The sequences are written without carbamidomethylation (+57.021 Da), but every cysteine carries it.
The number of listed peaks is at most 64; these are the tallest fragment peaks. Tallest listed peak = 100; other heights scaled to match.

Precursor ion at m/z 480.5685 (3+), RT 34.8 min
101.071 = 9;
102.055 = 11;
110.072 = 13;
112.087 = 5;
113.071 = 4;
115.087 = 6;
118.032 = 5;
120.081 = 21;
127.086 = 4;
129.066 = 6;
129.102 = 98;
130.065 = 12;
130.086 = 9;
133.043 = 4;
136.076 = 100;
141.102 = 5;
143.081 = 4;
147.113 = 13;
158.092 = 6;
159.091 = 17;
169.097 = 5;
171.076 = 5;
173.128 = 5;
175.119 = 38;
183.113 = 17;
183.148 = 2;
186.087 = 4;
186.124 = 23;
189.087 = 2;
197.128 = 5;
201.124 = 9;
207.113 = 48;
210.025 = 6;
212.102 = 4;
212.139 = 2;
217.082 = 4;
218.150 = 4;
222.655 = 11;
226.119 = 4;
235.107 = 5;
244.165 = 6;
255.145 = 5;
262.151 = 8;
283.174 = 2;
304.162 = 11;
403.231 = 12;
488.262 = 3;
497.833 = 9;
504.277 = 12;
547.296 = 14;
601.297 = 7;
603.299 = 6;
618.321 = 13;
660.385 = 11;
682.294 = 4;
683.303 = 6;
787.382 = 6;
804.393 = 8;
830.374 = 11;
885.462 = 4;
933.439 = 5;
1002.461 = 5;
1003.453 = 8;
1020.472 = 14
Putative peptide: AYGKSEWNTVER - confident
PTMs: none | Molecular formula: C63H94N18O21 | Theoretical neutral mass: 1438.6841 Da | Share of listed intensity explained: 53% | Precursor neutral mass: 1438.684 Da
Identified fragments: 102.055 -> E immonium, 112.087 -> R-NH3 immonium, 136.076 -> Y immonium, 158.092 -> y1-NH3+, 159.091 -> W immonium, 173.128 -> int(TV-CO), 175.119 -> y1+, 183.113 -> int(TV-H2O), 186.124 -> int(GK), 189.087 -> int(SE-CO), 201.124 -> int(TV), 207.113 -> a2+, 217.082 -> int(SE), 235.107 -> b2+, 304.162 -> y2+, 403.231 -> y3+, 504.277 -> y4+, 601.297 -> y5-NH3+, 603.299 -> y10++, 618.321 -> y5+, 787.382 -> y6-NH3+, 804.393 -> y6+, 933.439 -> y7+, 1002.461 -> y8-H2O+, 1003.453 -> y8-NH3+, 1020.472 -> y8+

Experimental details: Sampled organism(s): Homo sapiens. Recorded for this sample: material: colon tissue; method: LC-MS/MS, Q Exactive HF. The peptides result from digestion with trypsin. Precursors were fragmented using HCD.